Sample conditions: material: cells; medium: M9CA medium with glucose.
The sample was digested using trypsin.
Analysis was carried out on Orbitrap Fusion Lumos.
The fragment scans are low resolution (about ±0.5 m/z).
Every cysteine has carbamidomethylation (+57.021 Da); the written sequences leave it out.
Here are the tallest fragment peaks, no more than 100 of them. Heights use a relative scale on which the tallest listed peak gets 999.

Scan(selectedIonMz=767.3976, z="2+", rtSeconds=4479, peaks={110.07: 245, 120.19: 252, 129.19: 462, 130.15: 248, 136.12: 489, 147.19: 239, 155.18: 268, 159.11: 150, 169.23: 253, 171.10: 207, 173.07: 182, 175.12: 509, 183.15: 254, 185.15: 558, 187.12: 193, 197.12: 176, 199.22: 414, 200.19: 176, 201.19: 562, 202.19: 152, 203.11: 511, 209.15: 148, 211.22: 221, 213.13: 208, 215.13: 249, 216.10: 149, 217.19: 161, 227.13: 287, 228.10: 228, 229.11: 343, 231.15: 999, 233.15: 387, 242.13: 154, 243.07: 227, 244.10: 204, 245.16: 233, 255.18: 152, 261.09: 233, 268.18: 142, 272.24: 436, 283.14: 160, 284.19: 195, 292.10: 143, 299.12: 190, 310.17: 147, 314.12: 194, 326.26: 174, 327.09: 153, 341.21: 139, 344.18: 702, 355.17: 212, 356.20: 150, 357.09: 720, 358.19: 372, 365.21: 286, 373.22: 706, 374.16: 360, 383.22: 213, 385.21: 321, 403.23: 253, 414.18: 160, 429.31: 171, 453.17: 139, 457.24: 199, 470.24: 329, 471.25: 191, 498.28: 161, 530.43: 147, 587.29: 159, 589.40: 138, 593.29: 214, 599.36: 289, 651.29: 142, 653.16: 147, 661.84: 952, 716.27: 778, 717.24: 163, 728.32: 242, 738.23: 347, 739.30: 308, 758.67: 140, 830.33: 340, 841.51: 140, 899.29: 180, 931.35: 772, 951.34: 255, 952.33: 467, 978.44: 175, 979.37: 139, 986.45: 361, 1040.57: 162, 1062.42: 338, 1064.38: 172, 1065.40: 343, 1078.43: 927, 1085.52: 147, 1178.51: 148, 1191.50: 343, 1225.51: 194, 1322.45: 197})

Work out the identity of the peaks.
- y1 +R, 175.12
- y3 +PT, 373.22
- y5 +YD, 651.29
- y6 +S, 738.23
- y8 +NV, 951.34
- y10 2+ +LL, 589.40
- b2 +DI, 229.11
- b3 +Q, 357.09
- b4 +L, 470.24
- y3-H2O, 355.17
- b4-NH3, 453.17
- a2, 201.19
- prec-H2O 2+, 758.67
- immonium Y, 136.12

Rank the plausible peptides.
DIQLLNVSYDPTR
Estimated confidence: confident, 99%
Other possibilities: none

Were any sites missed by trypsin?
Missed cleavages: none.

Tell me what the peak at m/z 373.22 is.
At m/z 373.22: y3, corresponding to the last 3 residues (PTR), charge 1+.

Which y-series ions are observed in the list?
y1, y3, y5, y6, y8 and y10.